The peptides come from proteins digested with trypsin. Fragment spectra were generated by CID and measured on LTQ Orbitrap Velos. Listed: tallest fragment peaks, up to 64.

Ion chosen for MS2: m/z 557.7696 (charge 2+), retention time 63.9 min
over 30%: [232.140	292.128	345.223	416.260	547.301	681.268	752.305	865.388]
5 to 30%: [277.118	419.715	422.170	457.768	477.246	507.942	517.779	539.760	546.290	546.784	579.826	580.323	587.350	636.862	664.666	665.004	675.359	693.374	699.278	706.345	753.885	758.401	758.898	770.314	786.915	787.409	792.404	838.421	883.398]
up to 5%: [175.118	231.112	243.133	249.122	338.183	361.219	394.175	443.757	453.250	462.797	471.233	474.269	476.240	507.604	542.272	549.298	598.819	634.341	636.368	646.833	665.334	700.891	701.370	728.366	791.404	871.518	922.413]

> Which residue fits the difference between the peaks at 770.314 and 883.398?
The difference is 113.084, which corresponds to leucine or isoleucine (L/I), residue mass 113.084.

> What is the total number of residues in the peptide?
Peptide length = 9 residues.

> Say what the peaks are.
175.12 is y(1)+; 232.14 is y(2)+; 249.12 is a(2)+; 277.12 is b(2)+; 292.13 is internal-YQ; 338.18 is y(6)++; 345.22 is y(3)+; 416.26 is y(4)+; 419.72 is y(7)++; 422.17 is b(3)-H2O+; 547.30 is y(5)+; 675.36 is y(6)+; 681.27 is b(5)-H2O+; 699.28 is b(5)+; 752.31 is b(6)-H2O+; 770.31 is b(6)+; 838.42 is y(7)+; 865.39 is b(7)-H2O+; 883.40 is b(7)+; 922.41 is b(8)-H2O+

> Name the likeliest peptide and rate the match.
1) EFYQMALGR - 99%

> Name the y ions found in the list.
y1, y2, y3, y4, y5, y6 and y7.